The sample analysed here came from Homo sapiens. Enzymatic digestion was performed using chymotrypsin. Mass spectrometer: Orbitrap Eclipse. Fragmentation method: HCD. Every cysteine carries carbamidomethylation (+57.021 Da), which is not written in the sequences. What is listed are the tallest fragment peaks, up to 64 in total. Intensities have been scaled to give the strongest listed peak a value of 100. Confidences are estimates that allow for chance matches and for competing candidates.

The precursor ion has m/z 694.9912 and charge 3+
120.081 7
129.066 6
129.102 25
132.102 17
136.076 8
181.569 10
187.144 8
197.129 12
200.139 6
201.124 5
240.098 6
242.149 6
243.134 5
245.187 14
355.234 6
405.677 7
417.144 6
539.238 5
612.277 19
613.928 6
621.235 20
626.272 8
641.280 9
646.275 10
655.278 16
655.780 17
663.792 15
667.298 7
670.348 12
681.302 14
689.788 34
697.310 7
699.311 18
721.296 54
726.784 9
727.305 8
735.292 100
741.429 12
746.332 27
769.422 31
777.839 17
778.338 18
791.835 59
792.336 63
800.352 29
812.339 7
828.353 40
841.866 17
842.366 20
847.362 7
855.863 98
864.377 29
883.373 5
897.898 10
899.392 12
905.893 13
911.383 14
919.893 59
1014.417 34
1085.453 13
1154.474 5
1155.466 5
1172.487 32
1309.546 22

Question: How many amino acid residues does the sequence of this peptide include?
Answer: Peptide length = 17 residues.

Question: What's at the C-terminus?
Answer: L/I, leucine or isoleucine.

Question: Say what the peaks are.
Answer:
ion	m/z
y1	132.102
Y immonium	136.076
internal IQ	242.149
y2	245.187
y3-H2O	355.234
b6-H2O^2+	405.677
internal HCIQ	539.238
b4	612.277
b11-H2O^2+	646.275
b11^2+	655.278
b11^2+ M+1	655.780
b5-H2O	681.302
b5	699.311
b12-NH3^2+	726.784
b12^2+	735.292
b13^2+	791.835
b13^2+ M+1	792.336
b6	828.353
b14^2+	855.863
b7	899.392
b15-NH3^2+	911.383
b15^2+	919.893
b8	1014.417
b9	1085.453
b10-H2O	1154.474
b10-NH3	1155.466
b10	1172.487
b11	1309.546

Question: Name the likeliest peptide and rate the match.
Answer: REYYSEADASHCIQQIL
Confidence in the match: 0.99

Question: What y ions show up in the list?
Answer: y1 and y2.

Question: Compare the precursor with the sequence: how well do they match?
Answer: A theoretical m/z of 694.9898 puts the error at +2.0 ppm.